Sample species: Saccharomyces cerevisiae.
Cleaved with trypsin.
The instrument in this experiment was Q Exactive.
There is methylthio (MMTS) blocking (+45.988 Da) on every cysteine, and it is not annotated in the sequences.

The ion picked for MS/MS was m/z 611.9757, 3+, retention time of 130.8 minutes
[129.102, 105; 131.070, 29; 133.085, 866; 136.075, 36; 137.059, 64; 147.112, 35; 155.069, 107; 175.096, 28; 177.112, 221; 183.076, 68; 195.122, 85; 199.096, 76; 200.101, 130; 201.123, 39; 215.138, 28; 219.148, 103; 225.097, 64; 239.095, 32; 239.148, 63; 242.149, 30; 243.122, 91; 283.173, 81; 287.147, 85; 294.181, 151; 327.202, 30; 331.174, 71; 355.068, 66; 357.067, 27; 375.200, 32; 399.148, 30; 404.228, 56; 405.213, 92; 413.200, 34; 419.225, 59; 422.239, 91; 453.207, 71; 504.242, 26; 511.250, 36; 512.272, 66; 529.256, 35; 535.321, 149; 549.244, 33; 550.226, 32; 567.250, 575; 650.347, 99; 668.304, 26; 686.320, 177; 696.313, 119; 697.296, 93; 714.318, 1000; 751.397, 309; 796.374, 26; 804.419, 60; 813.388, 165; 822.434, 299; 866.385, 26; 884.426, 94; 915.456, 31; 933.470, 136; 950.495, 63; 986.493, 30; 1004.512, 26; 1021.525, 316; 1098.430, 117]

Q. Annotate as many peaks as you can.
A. 147.112 y1 +K, 294.181 y2 +F, 422.239 y3 +Q, 535.321 y4 +L, 650.347 y5 +D, 751.397 y6 +T, 822.434 y7 +A, 950.495 y8 +Q, 1021.525 y9 +A, 225.097 b2 +HS, 453.207 b4 +LD, 567.250 b5 +N, 714.318 b6 +F, 813.388 b7 +V, 884.426 b8 +A, 129.102 y1-H2O, 404.228 y3-H2O, 405.213 y3-NH3, 804.419 y7-H2O, 933.470 y8-NH3, 1004.512 y9-NH3, 549.244 b5-H2O, 550.226 b5-NH3, 696.313 b6-H2O, 697.296 b6-NH3, 686.320 a6, 200.101 int. AQ, 201.123 int. SL, 242.149 int. LQ, 504.242 int. DLQF

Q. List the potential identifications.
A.
  HSLDNFVAQATDLQFK 99%

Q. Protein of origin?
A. Protein SSO1 (SSO1, P32867), residues 78 to 93.

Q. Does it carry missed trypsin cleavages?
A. None present.

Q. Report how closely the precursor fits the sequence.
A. -0.2 ppm, based on a calculated m/z of 611.9758.